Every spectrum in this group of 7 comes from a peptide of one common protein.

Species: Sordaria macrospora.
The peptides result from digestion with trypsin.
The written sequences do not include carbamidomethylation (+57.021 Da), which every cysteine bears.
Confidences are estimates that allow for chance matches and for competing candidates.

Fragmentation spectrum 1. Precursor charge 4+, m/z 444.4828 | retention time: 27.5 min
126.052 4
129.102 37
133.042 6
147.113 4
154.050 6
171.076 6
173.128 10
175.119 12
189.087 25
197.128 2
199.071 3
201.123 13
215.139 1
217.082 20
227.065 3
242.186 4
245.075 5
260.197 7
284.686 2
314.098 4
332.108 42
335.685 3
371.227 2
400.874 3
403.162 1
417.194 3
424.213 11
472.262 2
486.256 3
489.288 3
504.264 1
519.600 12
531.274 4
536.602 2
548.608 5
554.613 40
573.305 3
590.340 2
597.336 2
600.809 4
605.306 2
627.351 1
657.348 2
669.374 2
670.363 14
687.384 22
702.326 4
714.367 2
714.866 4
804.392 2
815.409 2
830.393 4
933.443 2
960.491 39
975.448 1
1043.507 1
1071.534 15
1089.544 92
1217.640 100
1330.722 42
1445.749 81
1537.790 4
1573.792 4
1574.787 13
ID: ISEDLKELCPTGTRR (0.99)
Matched peaks:
175.119 → y1
489.288 → y4
590.340 → y5
687.384 → y6
424.213 → y7++
1089.544 → y9
1217.640 → y10
1330.722 → y11
1445.749 → y12
1574.787 → y13
554.613 → y14+++
201.123 → b2
815.409 → b7
472.262 → y4-NH3
573.305 → y5-NH3
669.374 → y6-H2O
670.363 → y6-NH3
335.685 → y6-NH3++
830.393 → y7-NH3
1071.534 → y9-H2O
600.809 → y10-NH3++
657.348 → y11-NH3++
714.367 → y12-H2O++
714.866 → y12-NH3++
173.128 → a2
189.087 → internal-SE-CO
199.071 → internal-SE-H2O
217.082 → internal-SE
227.065 → internal-ED-H2O
242.186 → internal-LK
245.075 → internal-ED
314.098 → internal-SED-H2O
332.108 → internal-SED
371.227 → internal-LKE
403.162 → internal-ELC
486.256 → internal-EDLK
133.042 → Imm-C(cam)

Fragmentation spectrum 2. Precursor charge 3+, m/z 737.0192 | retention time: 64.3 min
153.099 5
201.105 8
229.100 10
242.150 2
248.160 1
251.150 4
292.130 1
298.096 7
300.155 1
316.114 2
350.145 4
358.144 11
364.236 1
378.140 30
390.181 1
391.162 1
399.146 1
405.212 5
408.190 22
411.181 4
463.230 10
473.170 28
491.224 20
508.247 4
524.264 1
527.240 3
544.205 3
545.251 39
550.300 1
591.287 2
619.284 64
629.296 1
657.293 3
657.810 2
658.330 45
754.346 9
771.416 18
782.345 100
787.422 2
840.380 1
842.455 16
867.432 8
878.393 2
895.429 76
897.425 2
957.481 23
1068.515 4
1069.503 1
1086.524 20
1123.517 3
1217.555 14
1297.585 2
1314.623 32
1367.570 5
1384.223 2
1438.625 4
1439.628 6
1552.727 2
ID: [Gln->pyro-Glu]-QEHLQYLPMEDAIIHCTK (0.99)
Matched peaks:
248.160 → y2
408.190 → y3
545.251 → y4
658.330 → y5
771.416 → y6
842.455 → y7
957.481 → y8
1086.524 → y9
1217.555 → y10
1314.623 → y11
657.810 → y11++
378.140 → b3
491.224 → b4
619.284 → b5
782.345 → b6
895.429 → b7
1123.517 → b9
1438.625 → b12
390.181 → y3-H2O
391.162 → y3-NH3
527.240 → y4-H2O
1068.515 → y9-H2O
1069.503 → y9-NH3
1297.585 → y11-NH3
350.145 → a3
463.230 → a4
591.287 → a5
754.346 → a6
867.432 → a7
201.105 → internal-PM-CO
229.100 → internal-PM
242.150 → internal-LQ
251.150 → internal-HL
292.130 → internal-QY
298.096 → internal-HC
300.155 → internal-DAI
316.114 → internal-EDA
358.144 → internal-PME
364.236 → internal-IIH
399.146 → internal-HCT
405.212 → internal-LQY
411.181 → internal-IHC
473.170 → internal-PMED
508.247 → internal-EHLQ
524.264 → internal-IIHC
544.205 → internal-PMEDA
657.293 → internal-PMEDAI

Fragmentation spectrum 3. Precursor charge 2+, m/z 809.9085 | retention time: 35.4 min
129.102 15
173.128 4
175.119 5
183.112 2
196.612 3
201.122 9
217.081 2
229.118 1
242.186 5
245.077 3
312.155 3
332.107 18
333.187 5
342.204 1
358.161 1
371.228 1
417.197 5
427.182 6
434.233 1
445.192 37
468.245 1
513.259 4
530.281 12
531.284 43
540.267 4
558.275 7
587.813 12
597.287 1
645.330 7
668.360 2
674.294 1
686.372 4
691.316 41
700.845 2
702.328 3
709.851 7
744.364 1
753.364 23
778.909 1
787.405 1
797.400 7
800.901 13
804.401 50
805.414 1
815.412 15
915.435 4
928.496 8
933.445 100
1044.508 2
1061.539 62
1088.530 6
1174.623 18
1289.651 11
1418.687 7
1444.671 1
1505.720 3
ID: ISEDLKELCPTGTR (0.99)
Matched peaks:
175.119 → y1
333.187 → y3
434.233 → y4
531.284 → y5
691.316 → y6
804.401 → y7
933.445 → y8
1061.539 → y9
1174.623 → y10
587.813 → y10++
1289.651 → y11
645.330 → y11++
1418.687 → y12
709.851 → y12++
1505.720 → y13
753.364 → y13++
201.122 → b2
445.192 → b4
558.275 → b5
686.372 → b6
815.412 → b7
928.496 → b8
1088.530 → b9
674.294 → y6-NH3
915.435 → y8-H2O
1044.508 → y9-NH3
700.845 → y12-H2O++
744.364 → y13-H2O++
183.112 → b2-H2O
312.155 → b3-H2O
427.182 → b4-H2O
540.267 → b5-H2O
668.360 → b6-H2O
797.400 → b7-H2O
173.128 → a2
417.197 → a4
530.281 → a5
800.901 → precursor-H2O++
217.081 → internal-SE
229.118 → internal-DL
242.186 → internal-LK
245.077 → internal-ED
332.107 → internal-SED
358.161 → internal-EDL
371.228 → internal-LKE

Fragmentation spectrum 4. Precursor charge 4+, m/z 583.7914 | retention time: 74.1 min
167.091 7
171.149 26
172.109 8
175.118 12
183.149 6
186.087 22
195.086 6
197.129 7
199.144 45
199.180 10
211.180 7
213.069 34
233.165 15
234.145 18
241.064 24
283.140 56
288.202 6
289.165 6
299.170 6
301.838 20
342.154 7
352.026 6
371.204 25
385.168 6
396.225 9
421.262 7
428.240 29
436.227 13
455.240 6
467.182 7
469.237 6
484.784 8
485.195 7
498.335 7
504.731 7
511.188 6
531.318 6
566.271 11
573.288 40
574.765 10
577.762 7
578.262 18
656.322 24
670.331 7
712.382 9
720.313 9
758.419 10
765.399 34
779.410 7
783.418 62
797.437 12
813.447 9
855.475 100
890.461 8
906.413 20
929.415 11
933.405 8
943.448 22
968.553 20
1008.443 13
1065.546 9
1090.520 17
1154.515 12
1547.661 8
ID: LLGHFGSAPGQIFTWM[Oxidation]HFNR (0.99)
Matched peaks:
175.118 → y1
289.165 → y2
436.227 → y3
573.288 → y4
720.313 → y5
906.413 → y6
1154.515 → y8
577.762 → y8++
421.262 → b4
712.382 → b7
783.418 → b8
1065.546 → b11
656.322 → y5-CH4SO
943.448 → y7-CH4SO
1090.520 → y8-CH4SO
765.399 → b8-H2O
199.180 → a2
283.140 → internal-PGQ
299.170 → internal-GQI
342.154 → internal-GHF
396.225 → internal-PGQI
455.240 → internal-LGHF

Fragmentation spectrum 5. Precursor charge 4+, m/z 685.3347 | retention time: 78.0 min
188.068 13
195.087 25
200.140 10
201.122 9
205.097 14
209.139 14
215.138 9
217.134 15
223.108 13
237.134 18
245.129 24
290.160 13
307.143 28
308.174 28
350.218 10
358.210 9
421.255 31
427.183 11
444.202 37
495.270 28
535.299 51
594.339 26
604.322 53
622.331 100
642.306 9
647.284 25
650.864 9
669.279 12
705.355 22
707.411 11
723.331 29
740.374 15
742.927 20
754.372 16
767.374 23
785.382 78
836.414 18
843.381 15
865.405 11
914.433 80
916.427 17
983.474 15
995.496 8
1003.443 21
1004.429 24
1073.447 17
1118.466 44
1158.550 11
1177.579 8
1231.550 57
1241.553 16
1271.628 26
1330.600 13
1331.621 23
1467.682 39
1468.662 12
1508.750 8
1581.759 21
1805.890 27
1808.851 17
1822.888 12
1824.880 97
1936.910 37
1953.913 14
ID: HGLLNSYEPFIHVIDSMVNQHCK (0.99)
Matched peaks:
307.143 → y2
444.202 → y3
916.427 → y7
1003.443 → y8
1118.466 → y9
1231.550 → y10
1330.600 → y11
1467.682 → y12
1824.880 → y15
1953.913 → y16
195.087 → b2
308.174 → b3
421.255 → b4
535.299 → b5
622.331 → b6
785.382 → b7
914.433 → b8
1158.550 → b10
1271.628 → b11
1822.888 → b16
427.183 → y3-NH3
669.279 → y5-NH3
290.160 → b3-H2O
604.322 → b6-H2O
767.374 → b7-H2O
1805.890 → b16-NH3
1936.910 → b17-NH3
209.139 → internal-HV-CO
217.134 → internal-PF-CO
237.134 → internal-HV
245.129 → internal-PF
350.218 → internal-IHV
358.210 → internal-PFI
495.270 → internal-PFIH
594.339 → internal-PFIHV

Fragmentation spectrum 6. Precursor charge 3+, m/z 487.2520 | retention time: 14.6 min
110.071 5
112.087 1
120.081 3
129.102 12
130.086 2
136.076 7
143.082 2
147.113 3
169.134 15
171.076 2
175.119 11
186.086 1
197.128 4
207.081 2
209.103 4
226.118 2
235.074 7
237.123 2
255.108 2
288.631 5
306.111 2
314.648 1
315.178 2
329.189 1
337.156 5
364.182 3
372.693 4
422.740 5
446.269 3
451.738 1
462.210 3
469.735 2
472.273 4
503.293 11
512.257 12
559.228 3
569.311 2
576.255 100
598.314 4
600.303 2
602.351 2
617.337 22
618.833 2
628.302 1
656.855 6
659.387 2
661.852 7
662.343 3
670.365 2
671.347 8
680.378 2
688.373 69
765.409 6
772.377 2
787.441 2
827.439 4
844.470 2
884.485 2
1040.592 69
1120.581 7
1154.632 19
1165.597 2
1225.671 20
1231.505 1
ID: RM[Oxidation]SANPVANGGTIR (0.99)
Matched peaks:
175.119 → y1
446.269 → y4
503.293 → y5
617.337 → y6
688.373 → y7
787.441 → y8
462.210 → b4
576.255 → b5
288.631 → b5++
337.156 → b6++
772.377 → b7
600.303 → y6-NH3
670.365 → y7-H2O
671.347 → y7-NH3
512.257 → b5-CH4SO
559.228 → b5-NH3
169.134 → internal-PV-CO
186.086 → internal-AN
197.128 → internal-PV
207.081 → internal-M[Oxidation]S-CO
235.074 → internal-M[Oxidation]S
306.111 → internal-M[Oxidation]SA
112.087 → Imm-R-NH3

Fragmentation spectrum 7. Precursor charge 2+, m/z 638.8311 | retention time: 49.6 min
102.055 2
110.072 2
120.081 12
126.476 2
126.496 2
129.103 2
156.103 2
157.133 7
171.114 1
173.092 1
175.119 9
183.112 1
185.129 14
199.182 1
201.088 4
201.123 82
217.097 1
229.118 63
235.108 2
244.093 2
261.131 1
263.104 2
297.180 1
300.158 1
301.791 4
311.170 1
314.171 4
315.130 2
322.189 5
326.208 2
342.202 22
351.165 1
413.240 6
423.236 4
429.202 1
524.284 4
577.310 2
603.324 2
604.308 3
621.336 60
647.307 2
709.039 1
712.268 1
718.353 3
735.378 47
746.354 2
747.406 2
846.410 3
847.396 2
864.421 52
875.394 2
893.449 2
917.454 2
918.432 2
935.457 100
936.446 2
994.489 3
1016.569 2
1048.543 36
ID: DIIAENPTTFR (0.99)
Matched peaks:
175.119 → y1
322.189 → y2
423.236 → y3
524.284 → y4
621.336 → y5
311.170 → y5++
735.378 → y6
864.421 → y7
935.457 → y8
1048.543 → y9
229.118 → b2
342.202 → b3
413.240 → b4
603.324 → y5-H2O
604.308 → y5-NH3
718.353 → y6-NH3
846.410 → y7-H2O
847.396 → y7-NH3
917.454 → y8-H2O
918.432 → y8-NH3
201.123 → a2
157.133 → internal-IA-CO
173.092 → internal-AE-CO
185.129 → internal-IA
201.088 → internal-AE
244.093 → internal-EN
300.158 → internal-PTT
314.171 → internal-IAE
315.130 → internal-AEN
102.055 → Imm-E
120.081 → Imm-F

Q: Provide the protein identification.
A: Phosphoketolase (SMACR_06396, A0A8S8ZI62).

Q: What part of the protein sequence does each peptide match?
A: LLGHFGSAPGQIFTWMHFNR (71-90), ISEDLKELCPTGTR (362-375), ISEDLKELCPTGTRR (362-376), RMSANPVANGGTIR (376-389), DIIAENPTTFR (424-434), HGLLNSYEPFIHVIDSMVNQHCK (499-521), QEHLQYLPMEDAIIHCTK (606-623).

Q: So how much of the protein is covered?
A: Residue count: 100 covered of 827 total (12%).